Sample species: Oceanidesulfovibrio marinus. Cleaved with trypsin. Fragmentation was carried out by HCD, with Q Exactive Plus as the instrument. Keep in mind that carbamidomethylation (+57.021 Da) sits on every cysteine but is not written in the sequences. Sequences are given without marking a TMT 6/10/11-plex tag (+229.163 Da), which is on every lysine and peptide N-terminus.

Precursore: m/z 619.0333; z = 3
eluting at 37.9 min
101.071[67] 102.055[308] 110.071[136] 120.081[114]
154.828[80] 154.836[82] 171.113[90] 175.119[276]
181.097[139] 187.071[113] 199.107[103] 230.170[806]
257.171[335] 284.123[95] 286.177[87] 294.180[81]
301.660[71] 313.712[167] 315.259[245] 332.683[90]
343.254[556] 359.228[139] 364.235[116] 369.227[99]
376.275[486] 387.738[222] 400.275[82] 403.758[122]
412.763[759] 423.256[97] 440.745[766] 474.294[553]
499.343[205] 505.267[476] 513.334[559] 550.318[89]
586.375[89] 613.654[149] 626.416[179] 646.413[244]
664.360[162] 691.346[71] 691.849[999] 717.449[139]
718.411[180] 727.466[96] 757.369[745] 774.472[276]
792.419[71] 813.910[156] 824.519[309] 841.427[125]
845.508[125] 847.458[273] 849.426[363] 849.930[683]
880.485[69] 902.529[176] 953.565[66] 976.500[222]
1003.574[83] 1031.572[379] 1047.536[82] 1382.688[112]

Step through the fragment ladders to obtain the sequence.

Precursor record: m/z 619.0333 | charge 3+ | neutral mass 1854.078 Da.

y series from the C-terminal end, starting value H2O + H+ (19.018):
y1 376.275: +357.257 = K(+229.16)
y2 513.334: +137.059 = H
y3 626.416: +113.082 = L/I
y4 727.466: +101.050 = T
y5 824.519: +97.053 = P
y6 953.565: +129.046 = E
From the final y ion to the whole peptide (MH+): 901.52 = a gap (residues unknown)

b ions in order from the N-terminus, measured from a proton (1.007):
b2 400.275: +399.268 = a gap (could be A + V, or G + L/I, after taking off the terminal +229.16, in either order)
b3 499.343: +99.068 = V
b4 646.413: +147.070 = F
b5 717.449: +71.036 = A
b6 774.472: +57.023 = G
b7 845.508: +71.036 = A
b8 902.529: +57.021 = G
b9 1031.572: +129.043 = E

That gives {399.268}VFAGAGEPTLHK; these steps do not settle the rest. Leu and Ile weigh the same, so both are written L.

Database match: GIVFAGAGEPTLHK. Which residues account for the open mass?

The gap of 399.268 is [TMT6plex]-GI, calculated 399.268.
Whole peptide: calculated 1854.077 Da, measured 1854.078.

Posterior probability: 0.98
Fragment ions: 102.06: immonium E, 110.07: immonium H, 120.08: immonium F, 230.17: cleaved tag, 257.17: y2++, 284.12: int GEP, 313.71: y3++, 364.24: y4++, 376.28: y1, 400.28: b2, 403.76: y5-H2O++, 412.76: y5++, 499.34: b3, 513.33: y2, 626.42: y3, 646.41: b4, 717.45: b5, 727.47: y4, 774.47: b6, 824.52: y5, 845.51: b7, 902.53: b8, 953.57: y6, 1003.57: a9, 1031.57: b9